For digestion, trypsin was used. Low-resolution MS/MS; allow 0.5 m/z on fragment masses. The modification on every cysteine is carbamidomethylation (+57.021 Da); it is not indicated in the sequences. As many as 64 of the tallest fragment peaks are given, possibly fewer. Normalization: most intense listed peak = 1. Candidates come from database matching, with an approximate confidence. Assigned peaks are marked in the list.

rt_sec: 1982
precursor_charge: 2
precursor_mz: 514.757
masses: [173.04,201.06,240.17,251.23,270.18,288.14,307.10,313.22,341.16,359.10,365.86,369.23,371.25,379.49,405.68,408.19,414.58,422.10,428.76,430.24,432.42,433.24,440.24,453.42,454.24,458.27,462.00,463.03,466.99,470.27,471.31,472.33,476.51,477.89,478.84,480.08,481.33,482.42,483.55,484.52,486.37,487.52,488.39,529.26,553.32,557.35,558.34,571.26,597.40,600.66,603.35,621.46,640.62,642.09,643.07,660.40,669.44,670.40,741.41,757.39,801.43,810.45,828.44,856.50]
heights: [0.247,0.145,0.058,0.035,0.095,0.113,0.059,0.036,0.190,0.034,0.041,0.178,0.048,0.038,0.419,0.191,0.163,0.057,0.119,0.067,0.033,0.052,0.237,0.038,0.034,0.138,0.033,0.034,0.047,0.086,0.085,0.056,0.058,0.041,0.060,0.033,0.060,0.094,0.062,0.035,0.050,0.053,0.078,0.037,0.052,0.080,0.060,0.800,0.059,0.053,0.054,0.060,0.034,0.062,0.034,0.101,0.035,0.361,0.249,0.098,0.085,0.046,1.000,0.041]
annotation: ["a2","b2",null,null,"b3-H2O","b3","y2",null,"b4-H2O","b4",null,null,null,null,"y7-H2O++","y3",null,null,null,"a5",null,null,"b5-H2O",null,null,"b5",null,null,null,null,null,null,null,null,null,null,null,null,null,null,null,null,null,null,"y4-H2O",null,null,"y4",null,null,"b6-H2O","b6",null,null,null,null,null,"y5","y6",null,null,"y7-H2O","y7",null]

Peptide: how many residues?
A total of 9 residues.

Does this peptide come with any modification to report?
No reportable modification.

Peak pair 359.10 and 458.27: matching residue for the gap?
The step is 99.17; valine (V) has residue mass 99.07 and matches it.

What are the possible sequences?
SLSAVYTCK (confidence 0.99)